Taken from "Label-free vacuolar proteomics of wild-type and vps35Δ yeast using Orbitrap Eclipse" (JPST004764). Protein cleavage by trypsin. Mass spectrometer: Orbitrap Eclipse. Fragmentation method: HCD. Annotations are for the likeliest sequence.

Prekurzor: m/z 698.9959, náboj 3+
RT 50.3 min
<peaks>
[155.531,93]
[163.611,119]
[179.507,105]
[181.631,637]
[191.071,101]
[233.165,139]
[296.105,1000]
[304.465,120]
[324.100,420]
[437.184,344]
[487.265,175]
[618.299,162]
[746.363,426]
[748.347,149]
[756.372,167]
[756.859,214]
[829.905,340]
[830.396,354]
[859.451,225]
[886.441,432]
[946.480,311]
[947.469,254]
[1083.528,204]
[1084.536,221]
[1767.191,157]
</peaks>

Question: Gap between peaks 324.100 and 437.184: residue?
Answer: The gap comes to 113.084. The residue that fits is leucine or isoleucine (L/I), residue mass 113.084.

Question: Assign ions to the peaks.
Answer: {"y_5": 487.27, "y_6 +M": 618.30, "y_8 +GA": 746.36, "y_9 +I": 859.45, "y_10 +S": 946.48, "y_11 +H": 1083.53, "y_15 2+": 756.37, "y_16 2+ +F": 829.91, "y_17 2+ +L": 886.44, "b_2 +C(+57.02)Y": 324.10, "b_3 +L": 437.18, "a_2": 296.11, "y_11 iso1": 1084.54}

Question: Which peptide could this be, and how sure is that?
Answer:
1) C(+57.02)YLFIDEAHSIGAMGPTGR (confidence 99%)

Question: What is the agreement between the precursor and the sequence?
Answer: We calculate m/z 698.9960, so the error is -0.2 ppm.

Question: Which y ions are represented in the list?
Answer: y5, y6, y8, y9, y10, y11, y15, y16 and y17.

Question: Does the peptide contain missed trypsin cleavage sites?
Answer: Zero missed sites.